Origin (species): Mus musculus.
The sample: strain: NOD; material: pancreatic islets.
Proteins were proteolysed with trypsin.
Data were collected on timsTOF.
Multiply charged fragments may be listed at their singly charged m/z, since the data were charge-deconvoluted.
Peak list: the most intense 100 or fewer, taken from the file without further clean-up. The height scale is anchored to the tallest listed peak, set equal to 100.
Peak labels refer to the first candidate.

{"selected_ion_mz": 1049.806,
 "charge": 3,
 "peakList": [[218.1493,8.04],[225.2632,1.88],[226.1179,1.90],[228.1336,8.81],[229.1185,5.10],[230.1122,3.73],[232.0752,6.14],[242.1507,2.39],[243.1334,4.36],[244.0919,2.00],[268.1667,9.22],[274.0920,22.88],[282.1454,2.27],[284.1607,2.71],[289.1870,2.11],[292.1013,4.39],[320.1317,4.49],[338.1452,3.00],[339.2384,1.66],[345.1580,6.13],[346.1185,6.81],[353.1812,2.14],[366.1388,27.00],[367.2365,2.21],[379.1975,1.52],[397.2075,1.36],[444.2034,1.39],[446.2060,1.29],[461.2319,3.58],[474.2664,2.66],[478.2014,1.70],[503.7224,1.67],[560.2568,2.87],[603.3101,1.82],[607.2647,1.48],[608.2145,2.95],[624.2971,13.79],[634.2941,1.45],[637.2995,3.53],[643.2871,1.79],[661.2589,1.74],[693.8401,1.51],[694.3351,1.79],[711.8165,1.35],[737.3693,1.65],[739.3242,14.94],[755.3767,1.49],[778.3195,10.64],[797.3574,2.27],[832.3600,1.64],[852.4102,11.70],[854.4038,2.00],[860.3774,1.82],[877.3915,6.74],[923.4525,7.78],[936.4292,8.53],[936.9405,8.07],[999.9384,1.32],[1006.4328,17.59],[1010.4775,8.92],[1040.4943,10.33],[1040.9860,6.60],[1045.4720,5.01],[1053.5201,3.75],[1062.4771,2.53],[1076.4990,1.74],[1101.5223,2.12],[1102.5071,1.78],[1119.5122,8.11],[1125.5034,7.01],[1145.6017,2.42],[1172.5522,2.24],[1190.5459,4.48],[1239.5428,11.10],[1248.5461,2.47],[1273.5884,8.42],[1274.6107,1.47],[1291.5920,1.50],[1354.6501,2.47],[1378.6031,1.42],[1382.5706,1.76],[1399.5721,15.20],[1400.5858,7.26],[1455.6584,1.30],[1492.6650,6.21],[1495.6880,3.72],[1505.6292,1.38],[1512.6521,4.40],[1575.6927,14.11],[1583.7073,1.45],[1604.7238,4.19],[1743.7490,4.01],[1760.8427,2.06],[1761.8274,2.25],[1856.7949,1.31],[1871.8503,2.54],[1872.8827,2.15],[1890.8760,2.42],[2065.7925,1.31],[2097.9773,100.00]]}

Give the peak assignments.
y2+ 218.1493, int(IC[Carbamidomethyl]A) 345.1580, b3+ 346.1185, y4-NH3+ 444.2034, int(ATIC[Carbamidomethyl]) 446.2060, y4+ 461.2319, y5-NH3+ 607.2647, b5+ 608.2145, y5+ 624.2971, y6+ 739.3242, b7+ 778.3195, y7+ 852.4102, b8-NH3+ 860.3774, b8+ 877.3915, y8+ 923.4525, b9+ 1006.4328, y9+ 1010.4775, y19-H2O++ 1062.4771, b10-H2O+ 1101.5223, b10-NH3+ 1102.5071, b10+ 1119.5122, y10+ 1125.5034, b11-H2O+ 1172.5522, b11+ 1190.5459, y11+ 1239.5428, b12-H2O+ 1273.5884, b12+ 1291.5920, y12-NH3+ 1382.5706, y12+ 1399.5721, y12+ isotope 1400.5858, y13+ 1512.6521, y14+ 1583.7073, y15+ 1743.7490, y16+ 1856.7949, b17-H2O+ 1890.8760

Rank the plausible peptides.
#1 C[Carbamidomethyl]GQFDGLVELATIC[Carbamidomethyl]ALC[Carbamidomethyl]NDSALDYNEAK - 99%

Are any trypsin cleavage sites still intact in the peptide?
Missed sites: 0.

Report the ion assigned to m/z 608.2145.
m/z 608.2145 is due to b5+, that is, the first 5 residues (CGQFD), charge 1+.

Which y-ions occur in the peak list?
y2, y4, y5, y6, y7, y8, y9, y10, y11, y12, y13, y14, y15 and y16.

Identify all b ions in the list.
b3, b5, b7, b8, b9, b10, b11 and b12.